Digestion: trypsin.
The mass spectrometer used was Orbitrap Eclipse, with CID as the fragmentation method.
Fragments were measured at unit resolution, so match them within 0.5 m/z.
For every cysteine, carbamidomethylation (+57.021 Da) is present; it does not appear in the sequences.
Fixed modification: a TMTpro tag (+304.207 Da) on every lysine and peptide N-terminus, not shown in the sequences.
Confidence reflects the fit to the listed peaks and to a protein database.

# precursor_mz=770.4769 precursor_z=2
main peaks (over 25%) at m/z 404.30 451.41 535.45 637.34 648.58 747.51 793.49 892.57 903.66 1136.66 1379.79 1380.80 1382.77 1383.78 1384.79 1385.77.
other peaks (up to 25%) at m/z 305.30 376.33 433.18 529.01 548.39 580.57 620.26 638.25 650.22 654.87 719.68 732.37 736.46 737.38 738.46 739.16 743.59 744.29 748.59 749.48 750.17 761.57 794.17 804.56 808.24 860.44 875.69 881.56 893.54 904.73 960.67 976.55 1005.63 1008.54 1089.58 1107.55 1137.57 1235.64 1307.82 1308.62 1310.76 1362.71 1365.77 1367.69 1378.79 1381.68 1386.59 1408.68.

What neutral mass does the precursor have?
Neutral mass = 2 × (m/z − 1.00728) = 1538.939 Da.

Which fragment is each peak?
451.41 = y1 +K | 637.34 = y3 +GE | 736.46 = y4 +V | 793.49 = y5 +G | 892.57 = y6 +V | 1005.63 = y7 +I | 1136.66 = y8 +M | 404.30 = b1 +V | 535.45 = b2 +M | 648.58 = b3 +I | 747.51 = b4 +V | 804.56 = b5 +G | 903.66 = b6 +V | 960.67 = b7 +G | 1089.58 = b8 +E | 376.33 = a1 | 761.57 = prec-18^2+ | 638.25 = y3 iso1 | 737.38 = y4 iso1 | 748.59 = b4 iso1 | 893.54 = y6 iso1 | 904.73 = b6 iso1 | 1137.57 = y8 iso1

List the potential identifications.
VMIVGVGEK
Reliability: almost certain, 99%
Also possible: none

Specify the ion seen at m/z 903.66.
Identity of m/z 903.66: b6 - the first 6 residues (VMIVGV), charge 1+.

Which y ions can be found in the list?
y1, y3, y4, y5, y6, y7 and y8.

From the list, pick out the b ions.
b1, b2, b3, b4, b5, b6, b7 and b8.